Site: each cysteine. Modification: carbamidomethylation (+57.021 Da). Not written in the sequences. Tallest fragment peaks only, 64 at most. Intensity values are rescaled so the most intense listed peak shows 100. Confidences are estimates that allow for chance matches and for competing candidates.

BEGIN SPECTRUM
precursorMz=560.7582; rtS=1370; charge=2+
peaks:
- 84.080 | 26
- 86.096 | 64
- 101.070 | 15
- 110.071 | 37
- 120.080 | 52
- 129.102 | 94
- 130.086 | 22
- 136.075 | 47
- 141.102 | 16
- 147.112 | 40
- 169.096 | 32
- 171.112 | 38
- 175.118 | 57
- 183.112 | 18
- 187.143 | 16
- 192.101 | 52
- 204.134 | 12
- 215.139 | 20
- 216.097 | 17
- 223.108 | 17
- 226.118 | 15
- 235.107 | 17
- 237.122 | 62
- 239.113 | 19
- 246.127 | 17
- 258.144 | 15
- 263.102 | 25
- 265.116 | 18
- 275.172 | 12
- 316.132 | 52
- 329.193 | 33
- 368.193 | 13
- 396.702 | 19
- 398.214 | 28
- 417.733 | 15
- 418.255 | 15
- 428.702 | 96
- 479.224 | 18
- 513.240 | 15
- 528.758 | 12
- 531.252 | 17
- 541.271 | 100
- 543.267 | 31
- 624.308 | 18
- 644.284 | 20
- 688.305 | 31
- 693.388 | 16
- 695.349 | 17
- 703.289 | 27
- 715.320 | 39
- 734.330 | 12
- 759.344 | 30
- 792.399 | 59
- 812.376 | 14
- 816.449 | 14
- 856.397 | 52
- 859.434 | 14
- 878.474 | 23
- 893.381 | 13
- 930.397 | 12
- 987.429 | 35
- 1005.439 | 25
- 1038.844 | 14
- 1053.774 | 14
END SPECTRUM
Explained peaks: {"541.271": "y5", "428.702": "y8^2", "237.122": "a2", "792.399": "y8-CH4SO", "316.132": "internal PAM[+15.9949]", "856.397": "y8", "136.075": "imm. Y", "987.429": "b9-H2O", "329.193": "y3", "688.305": "y6", "759.344": "y7", "1005.439": "b9", "396.702": "y8-CH4SO^2", "624.308": "y6-CH4SO", "479.224": "y9^2", "265.116": "b2", "695.349": "y7-CH4SO", "528.758": "prec-CH4SO^2"}
Proposed sequence: YTPAM[+15.9949]PDGRP (prob. 99%)
Mods: oxidation on M5
Chemical formula: C48H73N13O16S
Matched intensity: 39%
Bonds covered: 7 of 9
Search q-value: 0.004
Observed mass: 1119.502 Da
Peptide ends: one end was not made by the enzyme
Residues the ladder does not order: P6-D7, G8-R9

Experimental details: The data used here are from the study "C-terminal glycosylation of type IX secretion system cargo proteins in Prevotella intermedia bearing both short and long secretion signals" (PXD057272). The sample was sourced from Prevotella intermedia ATCC 25611 = DSM 20706. Recorded for this sample: strain: ATCC 25611; medium: brain-heart infusion and tryptic soy broth with hemin, vitamin K and cysteine; time: 24 h growth. The proteins were cleaved with trypsin. These spectra were measured on Orbitrap Fusion Lumos.